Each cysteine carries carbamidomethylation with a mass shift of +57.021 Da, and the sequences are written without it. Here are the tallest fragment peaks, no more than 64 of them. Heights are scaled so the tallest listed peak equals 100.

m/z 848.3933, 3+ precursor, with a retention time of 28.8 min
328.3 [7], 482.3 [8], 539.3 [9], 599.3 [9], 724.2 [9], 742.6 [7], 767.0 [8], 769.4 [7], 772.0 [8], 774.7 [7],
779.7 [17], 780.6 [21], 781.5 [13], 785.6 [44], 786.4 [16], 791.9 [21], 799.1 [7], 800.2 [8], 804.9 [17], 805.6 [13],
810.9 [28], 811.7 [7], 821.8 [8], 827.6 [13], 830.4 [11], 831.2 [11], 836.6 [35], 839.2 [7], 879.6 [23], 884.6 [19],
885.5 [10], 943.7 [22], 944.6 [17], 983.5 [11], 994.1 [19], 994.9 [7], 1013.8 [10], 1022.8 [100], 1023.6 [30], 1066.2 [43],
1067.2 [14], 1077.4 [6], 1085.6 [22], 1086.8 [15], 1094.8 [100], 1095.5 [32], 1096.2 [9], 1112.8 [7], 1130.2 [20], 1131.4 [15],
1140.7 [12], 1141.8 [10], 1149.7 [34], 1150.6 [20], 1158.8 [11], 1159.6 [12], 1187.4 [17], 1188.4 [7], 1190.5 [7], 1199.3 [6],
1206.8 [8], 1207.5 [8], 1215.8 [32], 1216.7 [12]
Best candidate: IGGGAGSGTEASNEENEVVWTHDVK
Probability: 0.99
Elemental formula: C106H163N31O42
Theoretical neutral mass: 2542.1572 Da
Explained intensity: 59%
Cleavages seen: 16 of 24
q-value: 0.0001
Taxon: Trypanosoma brucei
Observed mass: 2542.158 Da
Residues whose order the peaks leave open: E10-S12, N13-E17, T21-D23
Annotation:
y5 599.3
y6 785.6
y7 884.6
y8 983.5
y13++ 800.2
y16++ 943.7
y17++ 994.1
y18++ 1022.8
y19++ 1066.2
y20++ 1094.8
y21++ 1130.2
y22++ 1158.8
y23++ 1187.4
y24++ 1215.8
y24+++ 810.9
b23++ 1149.7
b24++ 1199.3
y9-NH3 1095.5
y20-H2O++ 1085.6
b7-H2O 482.3
b8-H2O 539.3
b10-H2O 769.4
b17-H2O++ 772.0
b23-H2O++ 1140.7
b18++ or a11 830.4
y6 isotope 786.4
y7 isotope 885.5

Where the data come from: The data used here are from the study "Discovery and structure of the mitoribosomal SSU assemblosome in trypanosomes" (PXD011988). Taxonomy: Trypanosoma brucei brucei TREU927. Sample details: strain: TREU927; material: affinity-purified mitoribosomal small subunit assembly intermediate. Enzyme: trypsin. Instrument: LTQ Orbitrap Elite. Expect fragment mass errors of up to 0.5 m/z.